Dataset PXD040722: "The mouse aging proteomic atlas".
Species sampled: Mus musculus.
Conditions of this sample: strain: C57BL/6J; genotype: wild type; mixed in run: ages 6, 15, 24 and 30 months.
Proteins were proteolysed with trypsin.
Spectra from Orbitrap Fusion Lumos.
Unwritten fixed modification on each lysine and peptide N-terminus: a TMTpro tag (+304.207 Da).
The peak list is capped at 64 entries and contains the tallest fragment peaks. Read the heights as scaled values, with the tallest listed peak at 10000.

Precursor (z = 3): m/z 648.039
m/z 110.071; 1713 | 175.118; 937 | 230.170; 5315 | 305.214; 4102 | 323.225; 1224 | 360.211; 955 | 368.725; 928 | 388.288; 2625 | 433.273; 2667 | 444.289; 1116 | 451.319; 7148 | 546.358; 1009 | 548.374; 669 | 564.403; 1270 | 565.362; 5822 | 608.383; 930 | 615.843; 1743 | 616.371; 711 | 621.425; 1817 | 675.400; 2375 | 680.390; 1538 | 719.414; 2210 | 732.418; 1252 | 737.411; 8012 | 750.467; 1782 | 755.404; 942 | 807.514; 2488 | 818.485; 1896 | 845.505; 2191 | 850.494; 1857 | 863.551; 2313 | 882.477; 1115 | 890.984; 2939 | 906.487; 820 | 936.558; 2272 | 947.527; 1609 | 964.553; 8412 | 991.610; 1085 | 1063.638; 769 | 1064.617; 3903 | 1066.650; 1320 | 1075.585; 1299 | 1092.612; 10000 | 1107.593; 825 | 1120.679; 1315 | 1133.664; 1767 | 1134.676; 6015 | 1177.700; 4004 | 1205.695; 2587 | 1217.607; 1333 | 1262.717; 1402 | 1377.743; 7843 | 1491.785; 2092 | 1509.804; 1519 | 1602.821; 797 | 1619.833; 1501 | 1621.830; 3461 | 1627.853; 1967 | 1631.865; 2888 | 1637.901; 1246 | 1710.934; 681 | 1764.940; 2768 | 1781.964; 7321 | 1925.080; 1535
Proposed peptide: RFQVEQIGDNK
Confidence: confident
Elemental formula: C73[13C]14H142N20[15N]4O25 | Monoisotopic mass: 1941.0929 Da | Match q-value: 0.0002 | Species: Mus musculus | Measured neutral mass: 1941.095 Da | Residues the ladder does not order: R1-F2
Peaks accounted for: tag ion = 305.214, b3-17^2+ = 360.211, b3^2+ = 368.725, y1 = 451.319, y2 = 565.362, b2 = 608.383, y3 = 680.390, b3-17 = 719.414, y4 = 737.411, b4-17 = 818.485, y5 = 850.494, a5 = 936.558, b5-17 = 947.527, b5 = 964.553, a6 = 1064.617, b6-17 = 1075.585, b6 = 1092.612, y7 = 1107.593, a7 = 1177.700, b7 = 1205.695, b8 = 1262.717, b9 = 1377.743, b10 = 1491.785